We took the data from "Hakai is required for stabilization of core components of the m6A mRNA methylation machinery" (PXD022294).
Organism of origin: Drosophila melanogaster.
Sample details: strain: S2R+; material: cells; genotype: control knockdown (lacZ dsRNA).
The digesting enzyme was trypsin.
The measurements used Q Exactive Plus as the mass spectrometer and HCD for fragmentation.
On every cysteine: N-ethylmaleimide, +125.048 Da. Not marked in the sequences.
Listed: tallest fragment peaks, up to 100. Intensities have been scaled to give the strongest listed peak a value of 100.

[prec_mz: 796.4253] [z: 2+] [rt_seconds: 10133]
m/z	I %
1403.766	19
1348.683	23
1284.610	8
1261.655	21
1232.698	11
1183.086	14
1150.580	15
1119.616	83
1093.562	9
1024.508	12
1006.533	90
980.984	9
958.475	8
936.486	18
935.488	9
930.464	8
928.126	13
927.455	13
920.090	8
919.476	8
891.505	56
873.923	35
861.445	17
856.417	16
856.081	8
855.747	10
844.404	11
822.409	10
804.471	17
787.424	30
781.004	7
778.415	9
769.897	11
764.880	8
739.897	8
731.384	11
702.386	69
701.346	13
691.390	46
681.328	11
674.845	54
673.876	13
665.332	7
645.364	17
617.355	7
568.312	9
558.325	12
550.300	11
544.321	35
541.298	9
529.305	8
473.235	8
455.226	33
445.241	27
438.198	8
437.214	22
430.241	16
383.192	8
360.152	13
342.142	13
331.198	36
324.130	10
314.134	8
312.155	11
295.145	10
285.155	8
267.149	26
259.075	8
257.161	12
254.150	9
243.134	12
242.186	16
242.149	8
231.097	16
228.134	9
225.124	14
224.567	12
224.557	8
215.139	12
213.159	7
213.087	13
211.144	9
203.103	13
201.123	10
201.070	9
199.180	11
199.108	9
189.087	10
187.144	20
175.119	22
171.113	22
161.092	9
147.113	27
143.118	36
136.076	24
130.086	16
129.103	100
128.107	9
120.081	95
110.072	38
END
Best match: STGGGLLDSLFGRPSK
Posterior probability: 99%
Alternative assignments: none in contention
Mods: none | Elemental formula: C69H114N20O23 | Theoretical neutral mass: 1590.8366 Da | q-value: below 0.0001 | Neutral mass: 1590.836 Da
Fragment annotation: Imm-F at 120.081, y_1-H2O at 129.103, y_1-NH3 at 130.086, internal GL-CO at 143.118, y_1 at 147.113, a_2 at 161.092, internal GL at 171.113, b_2 at 189.087, internal SL at 201.123, internal GGL at 228.134, internal GGGL at 285.155, y_3 at 331.198, b_5-H2O at 342.142, b_5 at 360.152, a_6 at 445.241, b_6-H2O at 455.226, b_6 at 473.235, y_5 at 544.321, b_7-H2O at 568.312, y_12^2+ at 645.364, y_13^2+ at 673.876, y_6 at 691.390, b_8 at 701.346, y_14^2+ at 702.386, precursor-H2O^2+ at 787.424, y_7 at 804.471, y_8 at 891.505, y_9 at 1006.533, y_10 at 1119.616, y_11 at 1232.698, b_13 at 1261.655, y_14 at 1403.766